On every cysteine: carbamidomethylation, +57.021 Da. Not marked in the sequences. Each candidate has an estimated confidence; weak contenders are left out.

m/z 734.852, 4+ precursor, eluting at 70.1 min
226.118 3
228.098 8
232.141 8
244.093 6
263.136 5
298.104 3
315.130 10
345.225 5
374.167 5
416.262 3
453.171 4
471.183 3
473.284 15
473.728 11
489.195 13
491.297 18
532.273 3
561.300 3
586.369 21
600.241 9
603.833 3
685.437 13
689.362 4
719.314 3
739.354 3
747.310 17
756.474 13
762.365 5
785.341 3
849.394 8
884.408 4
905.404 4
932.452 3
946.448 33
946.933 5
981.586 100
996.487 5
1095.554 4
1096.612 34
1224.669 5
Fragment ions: y4 532.273; y6 762.365; y7 849.394; y8 946.448; y8^2 473.728; y13^2 739.354; y18^2 996.487; b4 453.171; b5 600.241; b6 747.310; a6 719.314
Match: HGEEFFPTSNSLLHGTHVPSTEEIDR
Posterior probability: 90%
Cleavages seen: 9 of 25 | Observed mass: 2935.379 Da | Order taken from the database: H1-E4, P7-T8, S9-L13, H14-V18, T21-E22, E23-R26
Likely interfering peptide: SSAQDPQAVLGALGR (2+), giving y2 232.141; y3 345.225; b4 374.167; y4 416.262; y5 473.284; b5 489.195; y6 586.369; y7 685.437; y8 756.474; b8 785.341; b9 884.408; y10 981.586; y11 1096.612; y12 1224.669

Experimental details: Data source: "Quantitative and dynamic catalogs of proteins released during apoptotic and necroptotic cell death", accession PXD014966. Organism: Homo sapiens. Sample details: time: 7 h; method: label-free. The peptides come from proteins digested with trypsin. Frag. method: HCD.